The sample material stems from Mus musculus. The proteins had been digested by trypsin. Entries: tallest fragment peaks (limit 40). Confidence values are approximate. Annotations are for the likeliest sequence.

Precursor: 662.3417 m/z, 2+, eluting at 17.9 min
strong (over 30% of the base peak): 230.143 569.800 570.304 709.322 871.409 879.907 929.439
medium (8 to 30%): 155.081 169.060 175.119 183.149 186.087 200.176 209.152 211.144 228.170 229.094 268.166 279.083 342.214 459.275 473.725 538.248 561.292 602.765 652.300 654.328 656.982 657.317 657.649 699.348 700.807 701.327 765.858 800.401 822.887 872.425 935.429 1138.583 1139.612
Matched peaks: y1 +R = 175.119, y6 = 699.348, y7 +T = 800.401, y11 = 1138.583, y11++ = 569.800, b2 +GQ = 186.087, y11-NH3++ = 561.292, b2-NH3 = 169.060, internal-PGL = 268.166, y11++ isotope = 570.304
Ranked matches: {"GQPGLATHSSVNR": "90%"}
Modifications: none | Formula: C54H90N20O19 | Matched intensity: 30% | Cleavages seen: 4 of 12